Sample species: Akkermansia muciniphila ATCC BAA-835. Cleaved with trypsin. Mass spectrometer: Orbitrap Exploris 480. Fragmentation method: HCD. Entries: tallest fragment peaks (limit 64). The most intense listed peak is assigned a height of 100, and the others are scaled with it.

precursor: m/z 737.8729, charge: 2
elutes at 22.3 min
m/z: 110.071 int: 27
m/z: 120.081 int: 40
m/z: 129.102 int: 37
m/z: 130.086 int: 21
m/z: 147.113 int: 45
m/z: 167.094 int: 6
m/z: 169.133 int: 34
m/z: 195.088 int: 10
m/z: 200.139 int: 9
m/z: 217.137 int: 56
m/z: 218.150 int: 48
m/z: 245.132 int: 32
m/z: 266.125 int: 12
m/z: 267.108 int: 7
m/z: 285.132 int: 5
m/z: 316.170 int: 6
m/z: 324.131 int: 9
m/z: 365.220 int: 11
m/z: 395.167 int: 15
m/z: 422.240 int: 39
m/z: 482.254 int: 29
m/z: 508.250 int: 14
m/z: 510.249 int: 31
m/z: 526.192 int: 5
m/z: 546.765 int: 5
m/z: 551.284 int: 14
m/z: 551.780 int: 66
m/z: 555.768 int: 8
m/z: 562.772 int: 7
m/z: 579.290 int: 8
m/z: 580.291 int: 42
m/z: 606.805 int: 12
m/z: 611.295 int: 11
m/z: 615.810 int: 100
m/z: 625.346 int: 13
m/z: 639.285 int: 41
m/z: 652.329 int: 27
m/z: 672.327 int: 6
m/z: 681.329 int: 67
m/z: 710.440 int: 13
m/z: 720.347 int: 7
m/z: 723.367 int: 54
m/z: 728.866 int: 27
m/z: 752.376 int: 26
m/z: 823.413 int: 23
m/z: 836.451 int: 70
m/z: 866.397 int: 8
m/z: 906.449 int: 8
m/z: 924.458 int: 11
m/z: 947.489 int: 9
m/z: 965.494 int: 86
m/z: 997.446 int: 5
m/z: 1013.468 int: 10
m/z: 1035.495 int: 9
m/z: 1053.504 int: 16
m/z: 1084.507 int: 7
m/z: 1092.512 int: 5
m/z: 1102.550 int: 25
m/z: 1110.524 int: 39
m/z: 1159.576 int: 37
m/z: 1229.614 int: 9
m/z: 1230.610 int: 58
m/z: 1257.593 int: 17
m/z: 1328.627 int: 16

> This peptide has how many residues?
It has 14 residues.

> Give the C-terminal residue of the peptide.
The residue is lysine (K).

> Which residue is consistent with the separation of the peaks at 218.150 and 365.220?
The distance between the peaks is 147.070, which fits the residue mass of phenylalanine (F), 147.068.

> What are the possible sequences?
1. LMAGHELATEGFAK 99%

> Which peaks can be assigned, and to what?
- y12++, 615.810
- y9+, 965.494
- y8+, 836.451
- y13++, 681.329
- y10++, 551.780
- y12+, 1230.610
- a2+, 217.137
- y7+, 723.367
- y2+, 218.150
- y1+, 147.113
- y11++, 580.291
- b6+, 639.285
- Imm-F, 120.081
- b11+, 1110.524
- y4+, 422.240
- y11+, 1159.576
- y1-H2O+, 129.102
- b2+, 245.132
- b5+, 510.249
- a5+, 482.254
- p-H2O++, 728.866
- y6+, 652.329
- Imm-H, 110.071
- b7+, 752.376
- y10+, 1102.550
- b8+, 823.413
- y1-NH3+, 130.086
- b12+, 1257.593
- b13+, 1328.627
- b10+, 1053.504
- internal-AGHE, 395.167
- y5+, 551.284
- internal-AGH, 266.125
- y12-H2O++, 606.805
- a6+, 611.295
- y3+, 365.220
- b9+, 924.458
- internal-GH, 195.088
- internal-GHE, 324.131
- y9-H2O+, 947.489
- y2-H2O+, 200.139
- b10-H2O+, 1035.495
- b9-H2O+, 906.449
- b11++, 555.768
- internal-HE, 267.108
- y13-H2O++, 672.327
- internal-GH-CO, 167.094
- b3+, 316.170
- b11-H2O++, 546.765
- b11-H2O+, 1092.512